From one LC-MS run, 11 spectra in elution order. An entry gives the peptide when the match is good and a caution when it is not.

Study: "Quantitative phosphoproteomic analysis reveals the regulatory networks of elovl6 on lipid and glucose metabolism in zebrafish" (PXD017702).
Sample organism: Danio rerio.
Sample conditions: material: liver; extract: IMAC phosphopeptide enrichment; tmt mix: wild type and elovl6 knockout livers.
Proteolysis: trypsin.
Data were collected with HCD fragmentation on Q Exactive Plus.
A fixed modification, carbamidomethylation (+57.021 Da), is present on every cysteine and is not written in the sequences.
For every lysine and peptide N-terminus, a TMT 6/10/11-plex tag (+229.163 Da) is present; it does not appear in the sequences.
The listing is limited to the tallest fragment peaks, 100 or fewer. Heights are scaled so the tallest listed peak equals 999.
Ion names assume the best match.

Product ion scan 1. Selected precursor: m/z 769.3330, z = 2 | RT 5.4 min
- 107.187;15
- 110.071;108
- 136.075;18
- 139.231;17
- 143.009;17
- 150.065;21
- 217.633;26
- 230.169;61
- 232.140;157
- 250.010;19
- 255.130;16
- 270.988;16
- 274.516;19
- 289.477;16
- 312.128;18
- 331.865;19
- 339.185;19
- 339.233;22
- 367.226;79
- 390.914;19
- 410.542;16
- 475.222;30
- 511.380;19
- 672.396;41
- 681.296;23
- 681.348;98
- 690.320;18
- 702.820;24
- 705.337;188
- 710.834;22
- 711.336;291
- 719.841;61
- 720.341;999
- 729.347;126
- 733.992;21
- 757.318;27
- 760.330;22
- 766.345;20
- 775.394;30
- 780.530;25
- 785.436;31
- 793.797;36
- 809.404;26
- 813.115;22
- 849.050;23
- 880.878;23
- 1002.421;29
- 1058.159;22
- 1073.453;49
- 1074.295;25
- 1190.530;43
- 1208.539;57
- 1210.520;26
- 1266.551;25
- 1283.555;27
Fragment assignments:
y2 232.14
y4 475.22
b1 367.23
b4 681.35
b5 809.40
y9-H3PO4 1002.42
y10-H3PO4 1073.45
b9-H3PO4 1208.54
a1 339.23
p-H3PO4(2+) 720.34
p-H2O(2+) 760.33
immonium H 110.07
intact tag 230.17
Putative peptide: HAQDQS[+79.9663]SQDGR (prob. 0.55); else HAQDQSS[+79.9663]QDGR (prob. 0.45)
The peaks do not settle the modification site.
Organism: Danio rerio

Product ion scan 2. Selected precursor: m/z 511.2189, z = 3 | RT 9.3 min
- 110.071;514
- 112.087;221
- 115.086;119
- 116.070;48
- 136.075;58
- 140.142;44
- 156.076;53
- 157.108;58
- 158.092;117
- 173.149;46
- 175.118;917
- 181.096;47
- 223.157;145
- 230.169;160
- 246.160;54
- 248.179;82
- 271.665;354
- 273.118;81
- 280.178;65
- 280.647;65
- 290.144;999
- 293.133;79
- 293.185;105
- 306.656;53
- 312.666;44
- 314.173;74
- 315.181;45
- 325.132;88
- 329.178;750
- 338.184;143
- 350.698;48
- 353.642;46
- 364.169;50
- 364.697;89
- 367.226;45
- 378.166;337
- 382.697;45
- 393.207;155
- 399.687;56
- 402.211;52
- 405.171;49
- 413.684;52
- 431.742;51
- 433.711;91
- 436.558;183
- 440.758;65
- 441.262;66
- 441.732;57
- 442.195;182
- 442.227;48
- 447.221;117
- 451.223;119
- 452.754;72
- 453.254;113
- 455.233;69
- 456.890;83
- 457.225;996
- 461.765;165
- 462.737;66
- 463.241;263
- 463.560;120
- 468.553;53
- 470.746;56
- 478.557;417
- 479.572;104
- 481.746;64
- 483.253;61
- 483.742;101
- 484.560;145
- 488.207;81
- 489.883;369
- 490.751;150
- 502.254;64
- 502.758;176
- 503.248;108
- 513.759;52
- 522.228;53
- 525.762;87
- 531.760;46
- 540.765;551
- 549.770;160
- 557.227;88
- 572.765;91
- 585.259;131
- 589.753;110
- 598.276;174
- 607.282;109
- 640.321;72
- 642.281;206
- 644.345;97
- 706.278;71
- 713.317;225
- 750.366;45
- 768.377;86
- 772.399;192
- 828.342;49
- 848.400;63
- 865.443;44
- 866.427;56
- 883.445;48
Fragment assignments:
y1 175.12
y2 290.14
y3 405.17
y5(2+) 325.13
y6 706.28
y6(2+) 353.64
b4(2+) 378.17
b5(2+) 413.68
b6(2+) 442.20
y1-H2O 157.11
y1-NH3 158.09
y2-NH3 273.12
y4-CH4SO 488.21
y5-CH4SO 585.26
y5-CH4SO(2+) 293.13
y6-CH4SO 642.28
y7-CH4SO 713.32
y8-CH4SO 828.34
b3-H3PO4(2+) 271.67
b4-H3PO4(2+) 329.18
b5-H3PO4(2+) 364.70
b6-H3PO4(2+) 393.21
b7-H3PO4(2+) 441.73
b9-H3PO4(2+) 572.77
p-H3PO4(3+) 478.56
p-CH4SO(3+) 489.88
immonium R-NH3 112.09
intact tag 230.17
Putative peptide: RSS[+79.9663]DAGPM[+15.9949]DDR (prob. 0.80); else RS[+79.9663]SDAGPM[+15.9949]DDR (prob. 0.15)
The peaks do not settle the modification site.
Organism: Danio rerio

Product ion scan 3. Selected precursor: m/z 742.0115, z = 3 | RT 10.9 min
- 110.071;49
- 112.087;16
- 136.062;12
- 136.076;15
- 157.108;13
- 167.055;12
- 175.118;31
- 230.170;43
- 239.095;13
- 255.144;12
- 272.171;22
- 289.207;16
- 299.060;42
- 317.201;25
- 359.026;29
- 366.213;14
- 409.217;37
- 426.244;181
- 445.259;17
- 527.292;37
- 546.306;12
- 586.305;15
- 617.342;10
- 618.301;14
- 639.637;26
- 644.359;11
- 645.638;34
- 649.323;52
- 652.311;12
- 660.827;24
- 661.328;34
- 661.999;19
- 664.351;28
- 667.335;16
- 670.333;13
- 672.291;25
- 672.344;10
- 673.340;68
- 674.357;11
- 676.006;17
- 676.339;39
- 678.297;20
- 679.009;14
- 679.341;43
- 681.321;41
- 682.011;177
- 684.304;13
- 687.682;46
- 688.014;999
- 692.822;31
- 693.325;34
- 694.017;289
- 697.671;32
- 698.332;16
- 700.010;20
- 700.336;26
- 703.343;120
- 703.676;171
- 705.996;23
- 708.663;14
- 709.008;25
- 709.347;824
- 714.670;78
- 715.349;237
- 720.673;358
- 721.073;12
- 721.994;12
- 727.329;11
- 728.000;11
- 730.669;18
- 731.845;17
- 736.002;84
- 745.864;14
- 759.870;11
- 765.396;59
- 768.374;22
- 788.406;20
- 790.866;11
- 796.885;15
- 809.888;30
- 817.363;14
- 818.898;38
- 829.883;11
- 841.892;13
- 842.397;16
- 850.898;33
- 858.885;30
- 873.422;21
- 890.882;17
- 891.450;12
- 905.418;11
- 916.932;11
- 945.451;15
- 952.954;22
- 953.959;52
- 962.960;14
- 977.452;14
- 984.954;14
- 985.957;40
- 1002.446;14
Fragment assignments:
y1 175.12
y2 272.17
y4 426.24
y5 527.29
y6 664.35
y7 765.40
b1 317.20
b3 445.26
b4 546.31
b5 617.34
b8 788.41
b12(2+) 618.30
y1-H2O 157.11
y2-NH3 255.14
y4-NH3 409.22
y14-H3PO4(2+) 698.33
y17-H3PO4(2+) 790.87
y20-H3PO4(2+) 905.42
b14-H3PO4(2+) 681.32
b15-H3PO4(2+) 731.85
b17-H3PO4(2+) 850.90
b17-H2O(2+) 890.88
a1 289.21
p-H3PO4(3+) 709.35
p-CH4SO(3+) 720.67
p-H2O(3+) 736.00
immonium H 110.07
immonium R-NH3 112.09
intact tag 230.17
Putative peptide: SGATAGGGM[+15.9949]GSRGS[+79.9663]THTPGPR (prob. 0.95); else SGATAGGGM[+15.9949]GS[+79.9663]RGSTHTPGPR (prob. 0.05)
The peaks do not settle the modification site.
Backbone bonds with an ion: 12 of 20; Organism: Danio rerio

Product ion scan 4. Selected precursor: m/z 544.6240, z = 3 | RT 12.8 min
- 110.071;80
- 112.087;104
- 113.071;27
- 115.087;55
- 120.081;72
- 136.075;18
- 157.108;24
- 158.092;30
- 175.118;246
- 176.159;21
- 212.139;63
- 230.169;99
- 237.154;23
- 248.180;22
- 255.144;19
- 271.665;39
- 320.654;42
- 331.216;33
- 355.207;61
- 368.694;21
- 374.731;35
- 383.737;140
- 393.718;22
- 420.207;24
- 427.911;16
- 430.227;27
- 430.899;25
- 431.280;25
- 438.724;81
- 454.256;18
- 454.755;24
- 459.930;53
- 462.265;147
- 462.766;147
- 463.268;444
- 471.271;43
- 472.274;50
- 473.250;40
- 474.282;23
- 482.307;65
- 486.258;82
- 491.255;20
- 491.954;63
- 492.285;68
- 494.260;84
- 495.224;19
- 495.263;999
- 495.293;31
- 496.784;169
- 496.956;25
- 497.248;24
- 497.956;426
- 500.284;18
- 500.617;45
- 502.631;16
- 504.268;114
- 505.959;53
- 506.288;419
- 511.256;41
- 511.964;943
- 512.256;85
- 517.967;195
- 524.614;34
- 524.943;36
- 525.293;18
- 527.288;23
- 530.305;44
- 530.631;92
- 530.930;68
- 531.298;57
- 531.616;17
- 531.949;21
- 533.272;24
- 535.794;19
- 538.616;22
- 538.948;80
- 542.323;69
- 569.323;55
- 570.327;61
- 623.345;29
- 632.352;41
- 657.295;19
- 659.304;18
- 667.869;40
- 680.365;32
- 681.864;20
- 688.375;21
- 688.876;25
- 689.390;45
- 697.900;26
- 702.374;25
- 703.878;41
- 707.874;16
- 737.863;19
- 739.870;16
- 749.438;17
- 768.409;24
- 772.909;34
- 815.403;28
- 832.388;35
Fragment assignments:
y1 175.12
y4 482.31
y6(2+) 383.74
y8(2+) 496.78
b2(2+) 237.15
b3(2+) 320.65
y1-H2O 157.11
y1-NH3 158.09
y2-NH3 255.14
y6-NH3 749.44
y9-H3PO4(2+) 531.30
b3-H3PO4 542.32
b3-H3PO4(2+) 271.67
p-H3PO4(3+) 511.96
p-H2O(3+) 538.62
p-NH3(3+) 538.95
immonium R-NH3 112.09
intact tag 230.17
Putative peptide: SRS[+79.9663]PEQRPLPR (prob. 0.95)
Backbone bonds with an ion: 5 of 10; Organism: Danio rerio

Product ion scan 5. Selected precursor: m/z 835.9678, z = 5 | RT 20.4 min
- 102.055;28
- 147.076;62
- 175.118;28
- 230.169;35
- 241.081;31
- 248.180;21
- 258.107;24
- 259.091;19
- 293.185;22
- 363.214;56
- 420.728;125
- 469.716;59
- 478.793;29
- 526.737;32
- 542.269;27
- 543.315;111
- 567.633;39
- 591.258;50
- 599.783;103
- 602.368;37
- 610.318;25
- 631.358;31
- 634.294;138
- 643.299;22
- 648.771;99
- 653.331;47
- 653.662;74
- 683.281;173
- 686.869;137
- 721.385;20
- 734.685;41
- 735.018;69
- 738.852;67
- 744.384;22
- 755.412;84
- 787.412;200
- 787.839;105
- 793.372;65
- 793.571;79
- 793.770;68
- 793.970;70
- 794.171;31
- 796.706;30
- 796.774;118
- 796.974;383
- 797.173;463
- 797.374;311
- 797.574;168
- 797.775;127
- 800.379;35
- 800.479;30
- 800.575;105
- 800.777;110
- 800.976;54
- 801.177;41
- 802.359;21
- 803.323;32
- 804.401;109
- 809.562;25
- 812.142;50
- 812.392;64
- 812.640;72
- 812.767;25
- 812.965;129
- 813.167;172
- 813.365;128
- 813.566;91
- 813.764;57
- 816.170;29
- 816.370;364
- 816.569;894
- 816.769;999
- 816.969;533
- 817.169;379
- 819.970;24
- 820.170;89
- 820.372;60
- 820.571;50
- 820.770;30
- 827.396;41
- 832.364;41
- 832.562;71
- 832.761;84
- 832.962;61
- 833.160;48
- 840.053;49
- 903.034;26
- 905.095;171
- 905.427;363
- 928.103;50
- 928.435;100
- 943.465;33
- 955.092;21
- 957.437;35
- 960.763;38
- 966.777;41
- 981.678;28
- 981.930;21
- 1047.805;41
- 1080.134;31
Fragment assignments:
y6 800.48
y7(2+) 478.79
y8(2+) 543.32
y11(2+) 686.87
y15(3+) 610.32
y16(3+) 653.33
y18(3+) 734.69
y20(3+) 796.71
y23(3+) 905.10
y24(3+) 960.76
y27(3+) 1080.13
b3(2+) 293.19
b6(2+) 469.72
b7(2+) 526.74
b8(2+) 591.26
b9(2+) 648.77
b5-H3PO4(2+) 363.21
b6-H3PO4(2+) 420.73
b8-H3PO4(2+) 542.27
b9-H3PO4(2+) 599.78
b10-H3PO4(2+) 683.28
p-H3PO4(5+) 816.37
p-H2O(5+) 832.36
p-NH3(5+) 832.56
immonium E 102.06
intact tag 230.17
y16(3+) iso1 653.66
y18(3+) iso1 735.02
p-H3PO4(5+) iso1 816.57
p-H3PO4(5+) iso2 816.77
p-H3PO4(5+) iso3 816.97
p-NH3(5+) iso1 832.76
p-NH3(5+) iso2 832.96
p-NH3(5+) iso3 833.16
y23(3+) iso1 905.43
Putative peptide: AQRAS[+79.9663]DNEDS[+79.9663]PVEADEDEEGRNASEERPQAAGK (prob. 0.75); else AQRAS[+79.9663]DNEDSPVEADEDEEGRNAS[+79.9663]EERPQAAGK (prob. 0.10)
The peaks do not settle the modification site.
Organism: Danio rerio

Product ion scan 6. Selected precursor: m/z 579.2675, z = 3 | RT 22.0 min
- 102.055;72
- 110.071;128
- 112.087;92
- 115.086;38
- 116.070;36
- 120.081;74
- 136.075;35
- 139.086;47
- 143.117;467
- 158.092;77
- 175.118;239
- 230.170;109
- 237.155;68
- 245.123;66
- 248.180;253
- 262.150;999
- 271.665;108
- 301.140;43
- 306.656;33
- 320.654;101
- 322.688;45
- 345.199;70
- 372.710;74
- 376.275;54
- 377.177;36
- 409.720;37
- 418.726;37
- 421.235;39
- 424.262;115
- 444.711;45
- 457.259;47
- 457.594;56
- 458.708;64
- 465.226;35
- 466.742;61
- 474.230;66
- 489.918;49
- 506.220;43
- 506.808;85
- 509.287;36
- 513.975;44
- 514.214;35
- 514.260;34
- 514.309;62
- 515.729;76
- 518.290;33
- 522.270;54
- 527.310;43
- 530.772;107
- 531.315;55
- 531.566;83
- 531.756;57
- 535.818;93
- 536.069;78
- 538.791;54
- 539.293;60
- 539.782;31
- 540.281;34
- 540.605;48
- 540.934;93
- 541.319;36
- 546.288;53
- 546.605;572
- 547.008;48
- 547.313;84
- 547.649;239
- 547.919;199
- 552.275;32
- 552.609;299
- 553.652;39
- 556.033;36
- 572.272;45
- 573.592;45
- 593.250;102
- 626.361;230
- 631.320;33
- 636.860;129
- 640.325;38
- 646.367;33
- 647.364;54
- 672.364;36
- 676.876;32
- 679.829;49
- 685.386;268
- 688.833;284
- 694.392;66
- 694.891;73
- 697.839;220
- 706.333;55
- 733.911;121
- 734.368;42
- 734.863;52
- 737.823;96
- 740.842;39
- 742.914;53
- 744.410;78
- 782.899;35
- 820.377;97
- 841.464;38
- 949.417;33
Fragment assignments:
y1 175.12
y2 262.15
y3 377.18
y4 506.22
y5 593.25
y6 706.33
y7 820.38
y8 949.42
b2(2+) 237.16
b3(2+) 320.65
b5(2+) 458.71
b6(2+) 515.73
b7(2+) 572.27
b10(2+) 737.82
y1-NH3 158.09
y2-NH3 245.12
b3-H3PO4(2+) 271.67
b4-H3PO4(2+) 345.20
b5-H3PO4(2+) 409.72
b6-H3PO4(2+) 466.74
b9-H3PO4(2+) 631.32
b10-H3PO4(2+) 688.83
p-H3PO4(3+) 546.61
p-NH3(3+) 573.59
immonium E 102.06
immonium R-NH3 112.09
immonium F 120.08
intact tag 230.17
Putative peptide: SRS[+79.9663]FENLSEDSR (prob. 0.80); else S[+79.9663]RSFENLSEDSR (prob. 0.20)
The peaks do not settle the modification site.

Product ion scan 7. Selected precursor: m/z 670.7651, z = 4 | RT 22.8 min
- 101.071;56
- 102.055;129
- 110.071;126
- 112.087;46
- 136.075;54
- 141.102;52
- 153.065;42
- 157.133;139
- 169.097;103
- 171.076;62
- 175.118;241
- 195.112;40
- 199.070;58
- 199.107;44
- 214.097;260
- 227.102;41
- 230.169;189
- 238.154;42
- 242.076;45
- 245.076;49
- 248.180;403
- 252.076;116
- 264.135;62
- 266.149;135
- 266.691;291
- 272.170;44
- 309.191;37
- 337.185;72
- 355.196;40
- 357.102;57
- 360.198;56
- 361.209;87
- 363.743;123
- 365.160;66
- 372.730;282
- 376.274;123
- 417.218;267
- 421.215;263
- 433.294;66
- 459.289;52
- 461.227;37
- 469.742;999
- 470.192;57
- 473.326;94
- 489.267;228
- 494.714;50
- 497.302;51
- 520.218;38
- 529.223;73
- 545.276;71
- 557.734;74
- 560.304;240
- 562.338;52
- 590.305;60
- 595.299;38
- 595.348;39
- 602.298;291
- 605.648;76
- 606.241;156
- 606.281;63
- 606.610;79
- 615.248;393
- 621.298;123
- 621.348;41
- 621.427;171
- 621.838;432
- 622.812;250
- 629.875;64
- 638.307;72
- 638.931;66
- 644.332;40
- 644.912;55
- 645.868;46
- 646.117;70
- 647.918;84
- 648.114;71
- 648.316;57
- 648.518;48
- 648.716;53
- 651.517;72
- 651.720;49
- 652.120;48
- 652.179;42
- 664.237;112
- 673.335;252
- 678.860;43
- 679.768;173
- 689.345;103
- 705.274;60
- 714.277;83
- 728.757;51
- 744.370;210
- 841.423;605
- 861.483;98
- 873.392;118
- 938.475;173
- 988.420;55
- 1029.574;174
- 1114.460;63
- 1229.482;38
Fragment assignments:
y1 175.12
y4 360.20
y5 417.22
y6 545.28
y7 602.30
y8 673.34
y9 744.37
y10 841.42
y10(2+) 421.22
y11 938.48
y11(2+) 469.74
b1 361.21
b2 489.27
b3 560.30
b4 689.35
y11-NH3(2+) 461.23
b6-H3PO4 873.39
b7-H3PO4 988.42
int(PPA) 266.15
int(PPAA) 337.19
immonium Q 101.07
immonium E 102.06
immonium R-NH3 112.09
intact tag 230.17
Putative peptide: MQAES[+79.9663]DDS[+79.9663]GDESTPPAAGQGGGAR (prob. 0.95)
Backbone bonds with an ion: 13 of 23; Organism: Danio rerio

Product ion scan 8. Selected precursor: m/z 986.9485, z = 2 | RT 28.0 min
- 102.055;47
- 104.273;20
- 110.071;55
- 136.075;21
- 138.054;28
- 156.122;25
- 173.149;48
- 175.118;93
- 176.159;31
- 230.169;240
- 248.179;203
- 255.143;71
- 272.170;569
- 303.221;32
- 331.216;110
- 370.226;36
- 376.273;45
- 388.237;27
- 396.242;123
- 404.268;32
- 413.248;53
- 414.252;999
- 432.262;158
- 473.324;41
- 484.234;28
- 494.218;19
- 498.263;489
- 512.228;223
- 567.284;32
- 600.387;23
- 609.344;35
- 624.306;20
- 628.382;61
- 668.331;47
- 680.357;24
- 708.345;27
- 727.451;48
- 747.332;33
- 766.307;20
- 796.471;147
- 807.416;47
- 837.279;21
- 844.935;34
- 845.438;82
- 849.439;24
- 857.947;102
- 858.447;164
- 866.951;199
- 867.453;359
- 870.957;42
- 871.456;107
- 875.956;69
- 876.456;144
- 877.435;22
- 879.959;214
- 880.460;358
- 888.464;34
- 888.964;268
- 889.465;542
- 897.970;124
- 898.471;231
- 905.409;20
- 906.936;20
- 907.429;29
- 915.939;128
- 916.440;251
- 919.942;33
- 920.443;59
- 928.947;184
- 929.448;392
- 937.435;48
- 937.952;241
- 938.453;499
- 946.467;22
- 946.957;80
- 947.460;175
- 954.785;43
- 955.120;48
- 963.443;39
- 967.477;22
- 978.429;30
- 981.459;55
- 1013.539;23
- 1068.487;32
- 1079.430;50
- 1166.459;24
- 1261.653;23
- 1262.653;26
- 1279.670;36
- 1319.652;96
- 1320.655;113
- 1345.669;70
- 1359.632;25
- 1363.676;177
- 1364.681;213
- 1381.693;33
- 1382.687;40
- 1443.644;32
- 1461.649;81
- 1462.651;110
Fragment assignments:
y1 175.12
y2 272.17
y4 498.26
y6 766.31
y9 1079.43
y10 1166.46
y13 1461.65
b1 331.22
b2 512.23
b4 708.35
b5 807.42
y2-NH3 255.14
y5-H3PO4 567.28
y6-H3PO4 668.33
y9-H3PO4 981.46
y10-H3PO4 1068.49
y13-H3PO4 1363.68
y13-H2O 1443.64
b2-H3PO4 414.25
b2-H2O 494.22
b6-H3PO4 796.47
a1 303.22
a2 484.23
a4 680.36
p-H3PO4(2+) 937.95
p-NH3(2+) 978.43
immonium E 102.06
intact tag 230.17
p-H3PO4(2+) iso1 938.45
y13-H3PO4 iso1 1364.68
y13 iso1 1462.65
Putative peptide: TT[+79.9663]PVVSPSETS[+79.9663]PEPR (prob. 0.95)
Backbone bonds with an ion: 9 of 14; Organism: Danio rerio

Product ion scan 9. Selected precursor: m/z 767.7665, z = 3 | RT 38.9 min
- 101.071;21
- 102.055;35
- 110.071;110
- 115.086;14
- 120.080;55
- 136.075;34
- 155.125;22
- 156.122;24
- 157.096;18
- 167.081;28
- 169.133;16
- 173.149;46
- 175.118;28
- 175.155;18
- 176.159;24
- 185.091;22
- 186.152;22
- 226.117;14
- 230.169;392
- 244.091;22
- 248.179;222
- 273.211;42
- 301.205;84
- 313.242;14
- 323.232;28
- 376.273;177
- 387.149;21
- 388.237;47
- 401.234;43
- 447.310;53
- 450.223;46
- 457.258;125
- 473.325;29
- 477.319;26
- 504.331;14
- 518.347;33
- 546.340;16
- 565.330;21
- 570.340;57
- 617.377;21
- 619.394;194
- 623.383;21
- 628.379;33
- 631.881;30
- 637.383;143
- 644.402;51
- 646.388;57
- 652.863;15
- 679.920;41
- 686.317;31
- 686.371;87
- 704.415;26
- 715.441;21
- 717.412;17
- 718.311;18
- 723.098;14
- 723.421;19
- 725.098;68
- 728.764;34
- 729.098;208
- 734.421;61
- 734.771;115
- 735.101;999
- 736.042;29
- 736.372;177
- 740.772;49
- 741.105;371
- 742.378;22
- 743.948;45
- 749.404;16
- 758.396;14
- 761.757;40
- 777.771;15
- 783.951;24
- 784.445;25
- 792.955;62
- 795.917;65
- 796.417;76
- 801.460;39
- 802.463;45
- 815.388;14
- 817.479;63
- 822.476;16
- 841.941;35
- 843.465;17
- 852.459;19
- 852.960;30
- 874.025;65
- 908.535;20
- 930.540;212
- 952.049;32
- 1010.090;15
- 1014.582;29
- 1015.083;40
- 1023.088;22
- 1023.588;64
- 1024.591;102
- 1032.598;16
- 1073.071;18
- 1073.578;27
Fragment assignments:
y1 376.27
y2 447.31
y3 518.35
y4 619.39
y5 734.42
y7 930.54
y8(2+) 644.40
y9(2+) 679.92
y10(2+) 715.44
y11(2+) 743.95
y12(2+) 817.48
y13(2+) 874.03
b1 301.21
b2 388.24
b5 815.39
b9(2+) 686.37
b12(2+) 841.94
y14-H3PO4(2+) 908.54
y15-H3PO4(2+) 952.05
b3-H3PO4 457.26
b4-H3PO4 570.34
b5-H3PO4 717.41
b9-H3PO4(2+) 637.38
b12-H3PO4(2+) 792.96
a1 273.21
p-H3PO4(3+) 735.10
p-H2O(3+) 761.76
immonium F 120.08
intact tag 230.17
Putative peptide: ASS[+79.9663]IFGAAKPVDTAAK (prob. 0.99)
Backbone bonds with an ion: 14 of 15; Organism: Danio rerio

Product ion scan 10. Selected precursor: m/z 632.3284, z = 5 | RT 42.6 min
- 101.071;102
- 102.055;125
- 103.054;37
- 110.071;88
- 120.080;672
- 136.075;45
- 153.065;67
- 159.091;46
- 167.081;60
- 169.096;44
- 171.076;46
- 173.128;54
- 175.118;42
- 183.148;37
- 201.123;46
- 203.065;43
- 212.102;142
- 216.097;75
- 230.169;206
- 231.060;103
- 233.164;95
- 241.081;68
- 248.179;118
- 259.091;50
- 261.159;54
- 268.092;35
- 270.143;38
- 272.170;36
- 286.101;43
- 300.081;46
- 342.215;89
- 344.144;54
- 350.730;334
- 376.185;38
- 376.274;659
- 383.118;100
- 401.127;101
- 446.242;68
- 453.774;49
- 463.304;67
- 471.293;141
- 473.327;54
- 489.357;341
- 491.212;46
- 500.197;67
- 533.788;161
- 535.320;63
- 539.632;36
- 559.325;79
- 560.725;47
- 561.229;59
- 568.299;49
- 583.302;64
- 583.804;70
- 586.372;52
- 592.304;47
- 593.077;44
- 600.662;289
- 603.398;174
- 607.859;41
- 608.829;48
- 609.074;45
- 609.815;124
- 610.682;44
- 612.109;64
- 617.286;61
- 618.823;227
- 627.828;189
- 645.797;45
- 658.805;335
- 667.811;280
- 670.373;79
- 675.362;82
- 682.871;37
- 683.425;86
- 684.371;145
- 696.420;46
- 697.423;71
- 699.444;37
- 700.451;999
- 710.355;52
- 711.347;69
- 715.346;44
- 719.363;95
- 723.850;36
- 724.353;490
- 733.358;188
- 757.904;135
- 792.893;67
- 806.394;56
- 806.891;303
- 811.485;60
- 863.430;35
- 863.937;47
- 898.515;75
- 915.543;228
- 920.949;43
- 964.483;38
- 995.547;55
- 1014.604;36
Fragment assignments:
y1 376.27
y2 489.36
y3 603.40
y4 700.45
y4(2+) 350.73
y6 915.54
y7 1014.60
b8(2+) 733.36
b9(2+) 806.89
b10(2+) 863.43
b11(2+) 920.95
y3-NH3 586.37
y4-NH3 683.43
y4-NH3(2+) 342.22
y5-NH3 811.49
y6-NH3 898.52
b4-H3PO4(2+) 453.77
b5-H3PO4(2+) 533.79
b6-H2O(2+) 617.29
b7-H3PO4(2+) 627.83
b7-H2O(2+) 667.81
b8-H3PO4(2+) 684.37
b8-H2O(2+) 724.35
b9-H3PO4(2+) 757.90
int(TV-CO) 173.13
int(TV) 201.12
int(DS) 203.07
int(PN) 212.10
int(SQ) 216.10
int(DD) 231.06
int(IF-CO) 233.16
int(IF) 261.16
int(IDD) 344.14
int(FID) 376.19
int(FIDD) 491.21
immonium Q 101.07
immonium F 120.08
immonium Y 136.08
intact tag 230.17
b10(2+) iso1 863.94
Putative peptide: KYSS[+79.9663]CSTIFIDDSTVSQPNLK (prob. 0.55); else KYS[+79.9663]SCSTIFIDDSTVSQPNLK (prob. 0.40)
The peaks do not settle the modification site.

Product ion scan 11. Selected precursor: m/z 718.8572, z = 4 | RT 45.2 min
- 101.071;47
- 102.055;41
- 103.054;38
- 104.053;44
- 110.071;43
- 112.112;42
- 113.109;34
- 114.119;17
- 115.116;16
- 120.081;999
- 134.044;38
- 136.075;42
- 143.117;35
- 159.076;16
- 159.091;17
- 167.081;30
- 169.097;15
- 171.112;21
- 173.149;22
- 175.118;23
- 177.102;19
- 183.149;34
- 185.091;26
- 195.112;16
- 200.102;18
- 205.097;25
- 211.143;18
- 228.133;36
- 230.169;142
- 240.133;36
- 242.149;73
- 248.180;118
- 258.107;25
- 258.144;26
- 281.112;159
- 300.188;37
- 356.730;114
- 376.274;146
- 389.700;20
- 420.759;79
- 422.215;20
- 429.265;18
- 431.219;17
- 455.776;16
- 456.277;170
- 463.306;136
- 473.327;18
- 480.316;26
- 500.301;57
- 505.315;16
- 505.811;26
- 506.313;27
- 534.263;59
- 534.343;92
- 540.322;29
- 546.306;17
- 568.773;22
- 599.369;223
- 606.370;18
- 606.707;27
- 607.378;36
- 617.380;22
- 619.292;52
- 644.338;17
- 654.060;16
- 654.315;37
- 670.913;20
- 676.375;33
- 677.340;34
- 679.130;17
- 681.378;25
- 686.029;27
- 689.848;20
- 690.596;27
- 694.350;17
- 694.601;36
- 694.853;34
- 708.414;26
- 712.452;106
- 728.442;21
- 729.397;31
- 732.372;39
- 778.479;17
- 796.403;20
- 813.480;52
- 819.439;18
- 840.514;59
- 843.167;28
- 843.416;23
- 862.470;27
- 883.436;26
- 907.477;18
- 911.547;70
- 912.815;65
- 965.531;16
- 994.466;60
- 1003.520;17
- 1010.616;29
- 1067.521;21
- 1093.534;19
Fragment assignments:
y1 376.27
y2 463.31
y3 534.34
y4 681.38
y5 796.40
y6 883.44
y8 1067.52
y8(2+) 534.26
b2 429.27
b3 500.30
b4 599.37
b5 712.45
b6 840.51
b7 911.55
b8 1010.62
y4-CH4SO 617.38
y5-H2O(2+) 389.70
y6-CH4SO 819.44
y8-CH4SO 1003.52
y9-H3PO4(2+) 568.77
int(AVS-H2O) 240.13
int(AVS) 258.14
immonium Q 101.07
immonium E 102.06
immonium M 104.05
intact tag 230.17
Putative peptide: AQAVLQAVSAVQEGGS[+79.9663]PSSDM[+15.9949]ASK (prob. 0.70); else AQAVLQAVS[+79.9663]AVQEGGSPSSDM[+15.9949]ASK (prob. 0.25)
The peaks do not settle the modification site.
Organism: Danio rerio